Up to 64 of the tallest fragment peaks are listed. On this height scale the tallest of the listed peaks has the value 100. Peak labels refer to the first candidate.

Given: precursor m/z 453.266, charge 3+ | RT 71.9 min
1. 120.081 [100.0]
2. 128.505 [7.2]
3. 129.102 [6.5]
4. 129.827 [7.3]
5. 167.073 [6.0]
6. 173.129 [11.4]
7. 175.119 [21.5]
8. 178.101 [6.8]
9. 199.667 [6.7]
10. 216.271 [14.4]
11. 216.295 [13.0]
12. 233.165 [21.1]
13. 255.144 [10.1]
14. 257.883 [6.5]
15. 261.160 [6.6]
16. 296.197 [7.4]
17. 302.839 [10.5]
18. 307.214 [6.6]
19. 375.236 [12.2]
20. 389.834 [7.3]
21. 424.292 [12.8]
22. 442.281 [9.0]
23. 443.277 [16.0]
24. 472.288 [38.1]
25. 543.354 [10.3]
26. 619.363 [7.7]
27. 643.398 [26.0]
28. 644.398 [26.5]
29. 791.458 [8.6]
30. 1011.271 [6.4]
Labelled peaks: 120.081 imm(F); 175.119 y1; 296.197 internal PVV; 307.214 b3-H2O; 375.236 y3; 424.292 b4; 472.288 y4; 619.363 y5
Candidate sequences:
1. KPVVISDFPSIR [90%]
Intensity explained: 46%
Bonds covered: 5 of 11
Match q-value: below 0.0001
Organism: Proteus mirabilis
Measured neutral mass: 1356.776 Da
Residues whose order the peaks leave open: K1-V4, I5-D7, S10-I11

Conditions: The study covers Candida albicans and Proteus mirabilis HI4320. Sample conditions: strain: HI4320; medium: KBM cell culture medium; treatment: none (unconditioned medium); time: 5 h. Proteins were digested with trypsin. Which instrument? Q Exactive HF.